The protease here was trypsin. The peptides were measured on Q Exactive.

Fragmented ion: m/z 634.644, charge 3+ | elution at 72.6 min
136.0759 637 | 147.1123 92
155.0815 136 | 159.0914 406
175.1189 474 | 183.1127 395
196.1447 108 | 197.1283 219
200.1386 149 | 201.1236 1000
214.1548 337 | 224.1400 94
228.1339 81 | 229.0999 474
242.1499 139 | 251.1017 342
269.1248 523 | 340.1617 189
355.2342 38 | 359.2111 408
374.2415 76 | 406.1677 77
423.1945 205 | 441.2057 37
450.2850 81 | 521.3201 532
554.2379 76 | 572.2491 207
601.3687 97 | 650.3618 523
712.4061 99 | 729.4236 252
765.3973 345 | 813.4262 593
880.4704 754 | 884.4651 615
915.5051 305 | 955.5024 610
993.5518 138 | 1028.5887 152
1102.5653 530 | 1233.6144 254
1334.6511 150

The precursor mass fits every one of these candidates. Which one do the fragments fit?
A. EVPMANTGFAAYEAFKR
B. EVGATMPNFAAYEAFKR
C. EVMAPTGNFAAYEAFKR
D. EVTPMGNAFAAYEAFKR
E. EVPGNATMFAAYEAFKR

EVPGNATMFAAYEAFKR, labeled E. How many b and y ions does each candidate match? 8 for A, 8 for B, 8 for C, 8 for D and 10 for E.

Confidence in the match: 99%
Fragment matches:
136.0759 Imm-Y
155.0815 internal-PG
175.1189 y1
197.1283 internal-VP
201.1236 a2
269.1248 internal-PGN
340.1617 internal-PGNA
450.2850 y3
521.3201 y4
572.2491 internal-PGNATM
650.3618 y5
813.4262 y6
884.4651 y7
955.5024 y8
1102.5653 y9
1233.6144 y10
1334.6511 y11
Probable co-eluting peptide: QLLWQNLNIK (2+, m/z 635.37): y1 147.1123, b2 242.1499, b3 355.2342, y3 374.2415, y5 601.3687, y6 729.4236, y7 915.5051, y8 1028.5887